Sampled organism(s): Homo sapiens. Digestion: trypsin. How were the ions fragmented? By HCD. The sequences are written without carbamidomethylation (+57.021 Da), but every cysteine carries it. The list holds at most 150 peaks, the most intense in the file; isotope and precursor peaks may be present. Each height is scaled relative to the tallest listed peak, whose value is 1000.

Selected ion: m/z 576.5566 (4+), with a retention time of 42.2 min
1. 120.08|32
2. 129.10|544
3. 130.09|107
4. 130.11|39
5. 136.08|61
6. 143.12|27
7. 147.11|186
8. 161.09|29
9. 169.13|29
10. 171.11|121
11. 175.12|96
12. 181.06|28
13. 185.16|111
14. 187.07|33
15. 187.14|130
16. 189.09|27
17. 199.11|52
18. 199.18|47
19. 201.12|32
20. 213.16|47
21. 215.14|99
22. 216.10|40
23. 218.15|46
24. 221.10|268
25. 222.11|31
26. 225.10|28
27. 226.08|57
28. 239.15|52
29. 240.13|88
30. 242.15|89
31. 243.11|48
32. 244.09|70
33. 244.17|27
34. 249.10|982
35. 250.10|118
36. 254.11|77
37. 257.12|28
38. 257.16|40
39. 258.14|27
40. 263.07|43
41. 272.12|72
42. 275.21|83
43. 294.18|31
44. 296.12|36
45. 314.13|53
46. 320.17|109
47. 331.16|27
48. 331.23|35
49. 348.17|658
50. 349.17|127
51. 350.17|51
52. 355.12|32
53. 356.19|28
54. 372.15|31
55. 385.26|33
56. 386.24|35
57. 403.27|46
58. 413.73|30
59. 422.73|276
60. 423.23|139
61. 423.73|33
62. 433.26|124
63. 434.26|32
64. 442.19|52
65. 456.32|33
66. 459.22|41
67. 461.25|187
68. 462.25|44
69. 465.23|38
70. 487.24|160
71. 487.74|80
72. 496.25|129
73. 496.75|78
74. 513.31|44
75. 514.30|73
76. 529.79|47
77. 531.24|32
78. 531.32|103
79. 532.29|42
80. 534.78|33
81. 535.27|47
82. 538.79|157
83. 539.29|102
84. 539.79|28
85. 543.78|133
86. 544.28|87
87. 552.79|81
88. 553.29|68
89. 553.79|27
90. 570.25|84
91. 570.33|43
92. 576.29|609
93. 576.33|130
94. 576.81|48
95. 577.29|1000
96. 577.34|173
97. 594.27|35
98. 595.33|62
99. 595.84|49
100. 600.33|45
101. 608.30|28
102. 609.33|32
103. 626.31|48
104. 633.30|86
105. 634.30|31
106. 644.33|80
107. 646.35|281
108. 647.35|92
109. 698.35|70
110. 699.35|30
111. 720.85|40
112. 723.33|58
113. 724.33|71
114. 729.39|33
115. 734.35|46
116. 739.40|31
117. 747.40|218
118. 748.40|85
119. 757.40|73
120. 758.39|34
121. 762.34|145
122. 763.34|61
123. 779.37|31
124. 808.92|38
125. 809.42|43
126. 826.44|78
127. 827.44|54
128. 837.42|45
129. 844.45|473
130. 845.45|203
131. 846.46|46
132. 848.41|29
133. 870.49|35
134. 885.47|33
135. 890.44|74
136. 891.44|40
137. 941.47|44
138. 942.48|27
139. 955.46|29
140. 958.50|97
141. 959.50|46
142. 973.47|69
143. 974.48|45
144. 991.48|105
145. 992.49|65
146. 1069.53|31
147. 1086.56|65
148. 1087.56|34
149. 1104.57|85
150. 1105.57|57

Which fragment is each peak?
147.11: y1, 275.21: y2, 403.27: y3, 531.32: y4, 646.35: y5, 747.40: y6, 844.45: y7, 422.73: y7²⁺, 958.50: y8, 320.17: y8³⁺, 1086.56: y9, 543.78: y9²⁺, 600.33: y10²⁺, 249.10: b2, 348.17: b3, 461.25: b4, 633.30: b6, 762.34: b7, 890.44: b8, 991.48: b9, 496.25: b9²⁺, 1104.57: b10, 552.79: b10²⁺, 609.33: b11²⁺, 129.10: y1-H2O, 130.09: y1-NH3, 385.26: y3-H2O, 386.24: y3-NH3, 513.31: y4-H2O, 514.30: y4-NH3, 729.39: y6-H2O, 826.44: y7-H2O, 413.73: y7-H2O²⁺, 941.47: y8-NH3, 1069.53: y9-NH3, 534.78: y9-H2O²⁺, 535.27: y9-NH3²⁺, 973.47: b9-H2O, 487.24: b9-H2O²⁺, 221.10: a2, 433.26: a4, 734.35: a7, 171.11: int(PT-CO), 185.16: int(VI-CO), 187.07: int(GE), 187.14: int(TI-CO), 199.11: int(PT), 213.16: int(VI), 215.14: int(TI), 216.10: int(DQ-CO), 240.13: int(EK-H2O), 242.15: int(IQ), 243.11: int(QN), 244.09: int(DQ), 257.12: int(QQ), 257.16: int(QK), 258.14: int(EK), 296.12: int(PTD-H2O), 314.13: int(PTD), 356.19: int(IQN), 372.15: int(DQQ), 442.19: int(PTDQ), 456.32: int(KTII), 570.25: int(PTDQQ), 698.35: int(PTDQQK), 130.11: y1-H2O 13C, 222.11: a2 13C, 250.10: b2 13C, 349.17: b3 13C, 350.17: b3 13C2, 423.23: y7²⁺ 13C, 423.73: y7²⁺ 13C2, 434.26: a4 13C, 462.25: b4 13C, 487.74: b9-H2O²⁺ 13C, 496.75: b9²⁺ 13C, 544.28: y9²⁺ 13C, 553.29: b10²⁺ 13C, 553.79: b10²⁺ 13C2, 634.30: b6 13C, 647.35: y5 13C, 699.35: int(PTDQQK) 13C, 748.40: y6 13C, 763.34: b7 13C, 827.44: y7-H2O 13C, 845.45: y7 13C, 846.46: y7 13C2, 891.44: b8 13C, 942.48: y8-NH3 13C, 959.50: y8 13C, 974.48: b9-H2O 13C, 992.49: b9 13C, 1087.56: y9 13C, 1105.57: b10 13C

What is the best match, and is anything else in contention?
[-17.0265]-QHVIDGEKTIIQNPTDQQKK
Probability: 99%
Alternative assignments: none found

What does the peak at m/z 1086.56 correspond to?
Ion y9 is the peak at m/z 1086.56: the last 9 residues (QNPTDQQKK), charge 1+.